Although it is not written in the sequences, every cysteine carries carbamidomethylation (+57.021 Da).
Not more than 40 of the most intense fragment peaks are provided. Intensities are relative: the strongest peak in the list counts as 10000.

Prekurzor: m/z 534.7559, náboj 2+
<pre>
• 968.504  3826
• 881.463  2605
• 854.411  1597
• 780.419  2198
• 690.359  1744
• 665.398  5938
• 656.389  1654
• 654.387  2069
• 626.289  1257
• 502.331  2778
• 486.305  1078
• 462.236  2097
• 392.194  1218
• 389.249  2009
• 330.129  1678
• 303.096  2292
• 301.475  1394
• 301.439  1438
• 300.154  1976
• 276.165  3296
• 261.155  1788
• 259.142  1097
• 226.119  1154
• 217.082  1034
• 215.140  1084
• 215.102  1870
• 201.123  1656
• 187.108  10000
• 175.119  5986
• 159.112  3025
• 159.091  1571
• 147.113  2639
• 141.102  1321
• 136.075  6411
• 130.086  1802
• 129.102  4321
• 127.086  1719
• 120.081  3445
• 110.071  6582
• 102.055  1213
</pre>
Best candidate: DVDIAYMNK
Posterior probability: 0.99
Mods: none
Chemical formula: C46H73N11O16S
Calculated mass: 1067.4957 Da
Matched intensity: 35%
Backbone bonds with an ion: 6 of 8
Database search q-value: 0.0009
Matched peaks:
- 147.11: y1+
- 261.16: y2+
- 392.19: y3+
- 626.29: y5+
- 854.41: y7+
- 215.10: b2+
- 330.13: b3+
- 129.10: y1-H2O+
- 130.09: y1-NH3+
- 187.11: a2+
- 300.15: internal-DIA
- 136.08: imm Y

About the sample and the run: Biological source: Sus scrofa domesticus. Digestion enzyme: trypsin. Mass spectrometer: Q Exactive HF. Fragmentation method: HCD.